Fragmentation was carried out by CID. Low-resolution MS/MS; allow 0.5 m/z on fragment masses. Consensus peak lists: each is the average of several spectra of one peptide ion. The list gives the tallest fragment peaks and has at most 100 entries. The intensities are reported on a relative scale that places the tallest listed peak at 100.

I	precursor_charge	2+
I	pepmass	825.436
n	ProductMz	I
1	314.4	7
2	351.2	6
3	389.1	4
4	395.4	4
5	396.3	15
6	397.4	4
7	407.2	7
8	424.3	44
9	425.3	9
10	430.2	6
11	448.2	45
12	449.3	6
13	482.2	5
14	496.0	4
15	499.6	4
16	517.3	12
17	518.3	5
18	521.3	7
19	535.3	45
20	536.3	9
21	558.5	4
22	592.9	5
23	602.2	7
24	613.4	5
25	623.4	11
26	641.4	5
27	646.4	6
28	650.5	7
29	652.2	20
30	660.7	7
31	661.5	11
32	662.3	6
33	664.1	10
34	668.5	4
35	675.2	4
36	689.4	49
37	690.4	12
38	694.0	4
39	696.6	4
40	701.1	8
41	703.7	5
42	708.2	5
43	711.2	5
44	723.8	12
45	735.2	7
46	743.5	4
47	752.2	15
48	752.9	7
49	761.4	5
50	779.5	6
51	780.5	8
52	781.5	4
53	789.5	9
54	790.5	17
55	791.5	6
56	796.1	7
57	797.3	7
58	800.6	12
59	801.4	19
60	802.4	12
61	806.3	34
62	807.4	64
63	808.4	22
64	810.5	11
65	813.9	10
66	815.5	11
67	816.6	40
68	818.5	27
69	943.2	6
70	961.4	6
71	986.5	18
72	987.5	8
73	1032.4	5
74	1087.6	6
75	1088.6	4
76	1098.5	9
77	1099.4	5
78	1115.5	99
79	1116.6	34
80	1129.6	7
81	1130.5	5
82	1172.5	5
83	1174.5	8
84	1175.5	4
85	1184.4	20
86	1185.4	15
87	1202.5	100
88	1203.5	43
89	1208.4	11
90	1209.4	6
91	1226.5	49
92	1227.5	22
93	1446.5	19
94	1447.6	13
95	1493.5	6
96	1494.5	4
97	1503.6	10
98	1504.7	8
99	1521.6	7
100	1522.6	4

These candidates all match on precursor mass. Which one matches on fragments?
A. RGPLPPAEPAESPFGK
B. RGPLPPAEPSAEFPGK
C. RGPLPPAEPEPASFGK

Option: A; peptide: RGPLPPAEPAESPFGK. b and y ions that find a matching peak: 25 for A, 19 for B and 17 for C.

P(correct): 0.99
Fragment matches: 351.2 y3 | 448.2 y4 | 535.3 y5 | 664.1 y6 | 735.2 y7 | 961.4 y9 | 1032.4 y10 | 1129.6 y11 | 1226.5 y12 | 424.3 b4 | 521.3 b5 | 689.4 b7 | 818.5 b8 | 986.5 b10 | 1115.5 b11 | 1202.5 b12 | 1446.5 b14 | 723.8 b14++ | 1503.6 b15 | 430.2 y4-H2O | 407.2 b4-NH3 | 801.4 b8-NH3 | 1098.5 b11-NH3 | 396.3 a4 | 790.5 a8 | 661.5 a7 or y13-H2O++ | 816.6 prec-H2O++ | 425.3 b4 isotope | 449.3 y4 isotope | 536.3 y5 isotope | 690.4 b7 isotope | 802.4 b8-NH3 isotope | 987.5 b10 isotope | 1099.4 b11-NH3 isotope | 1116.6 b11 isotope | 1130.5 y11 isotope | 1203.5 b12 isotope | 1227.5 y12 isotope | 1447.6 b14 isotope | 1504.7 b15 isotope